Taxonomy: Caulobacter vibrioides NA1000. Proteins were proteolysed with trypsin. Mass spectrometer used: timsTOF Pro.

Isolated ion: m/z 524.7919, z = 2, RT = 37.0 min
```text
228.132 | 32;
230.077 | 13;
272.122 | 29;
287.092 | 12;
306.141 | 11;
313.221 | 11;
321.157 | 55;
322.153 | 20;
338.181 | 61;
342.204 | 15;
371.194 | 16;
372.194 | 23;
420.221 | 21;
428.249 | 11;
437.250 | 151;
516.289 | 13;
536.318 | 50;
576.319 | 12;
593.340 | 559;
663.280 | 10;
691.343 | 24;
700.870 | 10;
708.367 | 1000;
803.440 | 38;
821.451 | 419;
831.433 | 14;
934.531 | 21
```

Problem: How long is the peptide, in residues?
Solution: Length: 10 residues.

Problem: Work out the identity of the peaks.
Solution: [(338.181, "y(2)"), (437.250, "y(3)"), (536.318, "y(4)"), (593.340, "y(5)"), (708.367, "y(6)"), (821.451, "y(7)"), (934.531, "y(8)"), (228.132, "b(3)"), (321.157, "y(2)-NH3"), (420.221, "y(3)-NH3"), (576.319, "y(5)-NH3"), (691.343, "y(6)-NH3"), (803.440, "y(7)-H2O"), (272.122, "internal-DGV"), (342.204, "internal-LLD"), (371.194, "internal-DGVV")]

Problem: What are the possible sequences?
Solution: GGLLDGVVYR, probability 99%

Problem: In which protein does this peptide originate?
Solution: Fructose-1,6-bisphosphatase (glpX, A0A0H3C840), residues 281 to 290.

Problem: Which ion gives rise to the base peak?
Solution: m/z 708.367 = y(6); the last 6 residues (DGVVYR), charge 1+.